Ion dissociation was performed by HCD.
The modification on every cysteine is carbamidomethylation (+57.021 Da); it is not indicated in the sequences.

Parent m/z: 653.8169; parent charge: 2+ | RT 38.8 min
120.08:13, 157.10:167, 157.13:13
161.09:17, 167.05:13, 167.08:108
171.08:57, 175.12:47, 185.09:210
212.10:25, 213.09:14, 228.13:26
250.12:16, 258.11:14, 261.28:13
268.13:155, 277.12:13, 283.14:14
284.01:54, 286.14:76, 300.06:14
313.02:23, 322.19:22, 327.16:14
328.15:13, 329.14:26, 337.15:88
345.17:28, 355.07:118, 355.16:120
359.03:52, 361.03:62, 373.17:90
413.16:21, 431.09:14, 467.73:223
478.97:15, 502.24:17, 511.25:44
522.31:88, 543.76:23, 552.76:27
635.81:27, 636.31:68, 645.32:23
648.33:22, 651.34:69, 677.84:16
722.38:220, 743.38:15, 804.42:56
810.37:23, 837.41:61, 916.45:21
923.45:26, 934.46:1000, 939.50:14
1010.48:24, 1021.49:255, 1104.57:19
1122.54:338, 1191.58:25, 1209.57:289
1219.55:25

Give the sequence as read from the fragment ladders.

Precursor: m/z 653.8169; charge: 2+; neutral mass: 1305.619 Da.

y series, reading in from the C-terminus, initial value water plus a proton (19.018):
y1 175.12: +156.10 = R
y2 322.19: +147.07 = F
y4 522.31: +200.12 = a mass that would fit L/I + S, or T + V
y5 651.34: +129.03 = E
y6 722.38: +71.04 = A
y7 837.41: +115.03 = D
y8 934.46: +97.05 = P
y9 1021.49: +87.03 = S
y10 1122.54: +101.05 = T
y11 1209.57: +87.03 = S
From the final y ion to the full peptide (MH+): 97.06 = P

b series (read from the N-terminus; start 1.007, a proton):
b2 185.09: +184.08 = a mass that would fit P + S
b3 286.14: +101.05 = T
b4 373.17: +87.03 = S

Together the steps give PSTSPDAE(200.12 Da)FR, with each open stretch written as its mass.

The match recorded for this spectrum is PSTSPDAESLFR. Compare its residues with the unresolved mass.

SL weighs 200.116, for the gap of 200.12.
The whole peptide comes to 1305.620 Da, against 1305.619 measured.

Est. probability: 0.99
Annotated peaks:
| m/z | ion |
|---|---|
| 934.46 | y8 |
| 1122.54 | y10 |
| 1209.57 | y11 |
| 1021.49 | y9 |
| 467.73 | y8++ |
| 722.38 | y6 |
| 185.09 | b2 |
| 157.10 | a2 |
| 268.13 | b3-H2O |
| 355.16 | b4-H2O |
| 167.08 | b2-H2O |
| 373.17 | b4 |
| 522.31 | y4 |
| 286.14 | b3 |
| 651.34 | y5 |
| 837.41 | y7 |
| 175.12 | y1 |
| 511.25 | y9++ |
| 345.17 | a4 |
| 552.76 | y10-H2O++ |
| 322.19 | y2 |
| 413.16 | int PDAE |
| 916.45 | y8-H2O |
| 502.24 | y9-H2O++ |
| 213.09 | int PD |
| 120.08 | immonium F |